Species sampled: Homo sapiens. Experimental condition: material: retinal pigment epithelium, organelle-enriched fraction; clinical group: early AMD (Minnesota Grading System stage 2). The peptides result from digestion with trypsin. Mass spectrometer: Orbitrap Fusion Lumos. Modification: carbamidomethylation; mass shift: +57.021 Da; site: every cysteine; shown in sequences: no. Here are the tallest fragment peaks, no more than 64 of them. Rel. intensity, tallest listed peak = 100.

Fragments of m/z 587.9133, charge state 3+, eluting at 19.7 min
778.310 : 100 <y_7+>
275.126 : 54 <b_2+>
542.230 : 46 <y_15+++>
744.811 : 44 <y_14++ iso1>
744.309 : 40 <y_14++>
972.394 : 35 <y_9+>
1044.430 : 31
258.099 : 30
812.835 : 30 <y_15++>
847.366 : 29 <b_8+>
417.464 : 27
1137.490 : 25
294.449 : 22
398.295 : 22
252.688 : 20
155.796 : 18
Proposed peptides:
1. HHGNLCAGHGECEAGR - probable
Modified residues: only the fixed ones | Calculated monoisotopic mass: 1760.7220 Da | Precursor mass error: -2.2 ppm | Intensity explained: 66% | Bond coverage: 5 of 15 | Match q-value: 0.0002 | Species: Homo sapiens | Observed mass: 1760.718 Da | Peptide ends: one end was not made by the enzyme | Order taken from the database: G3-A7, G10-R16